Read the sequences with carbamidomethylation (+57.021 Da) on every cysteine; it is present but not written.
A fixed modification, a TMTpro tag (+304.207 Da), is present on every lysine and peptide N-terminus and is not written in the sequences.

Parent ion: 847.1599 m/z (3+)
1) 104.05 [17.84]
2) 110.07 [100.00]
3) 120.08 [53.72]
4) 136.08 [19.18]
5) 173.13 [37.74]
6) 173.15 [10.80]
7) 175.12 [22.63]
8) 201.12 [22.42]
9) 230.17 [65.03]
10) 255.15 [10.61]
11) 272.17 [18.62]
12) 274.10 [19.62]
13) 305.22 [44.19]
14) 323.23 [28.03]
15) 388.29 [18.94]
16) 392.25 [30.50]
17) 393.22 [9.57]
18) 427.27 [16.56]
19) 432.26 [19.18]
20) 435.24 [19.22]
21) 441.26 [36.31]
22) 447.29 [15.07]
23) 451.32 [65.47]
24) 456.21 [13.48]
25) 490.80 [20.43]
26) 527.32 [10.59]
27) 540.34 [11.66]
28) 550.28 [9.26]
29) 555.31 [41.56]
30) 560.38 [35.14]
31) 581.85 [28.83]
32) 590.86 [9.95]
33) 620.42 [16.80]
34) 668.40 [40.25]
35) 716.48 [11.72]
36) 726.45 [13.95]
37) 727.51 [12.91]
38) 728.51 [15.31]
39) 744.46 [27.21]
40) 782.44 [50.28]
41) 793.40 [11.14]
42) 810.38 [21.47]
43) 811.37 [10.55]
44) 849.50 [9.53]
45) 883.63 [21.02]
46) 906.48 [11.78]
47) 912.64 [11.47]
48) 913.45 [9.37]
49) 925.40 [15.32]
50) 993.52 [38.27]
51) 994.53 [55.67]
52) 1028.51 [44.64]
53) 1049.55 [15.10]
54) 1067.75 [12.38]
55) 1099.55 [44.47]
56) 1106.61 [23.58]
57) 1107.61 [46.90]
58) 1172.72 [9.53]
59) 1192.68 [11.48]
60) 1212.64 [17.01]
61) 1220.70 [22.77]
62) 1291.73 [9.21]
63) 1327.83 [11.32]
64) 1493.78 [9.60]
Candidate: SYLNMDAIMEAIKK
Probability correct: 99%
Mods: only the fixed ones
Monoisotopic mass: 2538.4371 Da
Bond coverage: 10 of 13
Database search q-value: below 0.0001
Taxon: Mus musculus
Explained peaks: 104.05 [immonium M] | 136.08 [immonium Y] | 305.22 [tag ion] | 392.25 [b1] | 451.32 [y1] | 527.32 [a2] | 555.31 [b2] | 668.40 [b3] | 782.44 [b4] | 883.63 [y2] | 1028.51 [b6] | 1067.75 [y4] | 1099.55 [b7] | 1212.64 [b8] | 1327.83 [y6]

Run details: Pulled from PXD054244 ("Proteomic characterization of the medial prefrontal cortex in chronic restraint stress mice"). The sample was obtained from Mus musculus. Sample conditions: material: medial prefrontal cortex. The enzyme used for digestion was trypsin. Spectra from Orbitrap Fusion Lumos.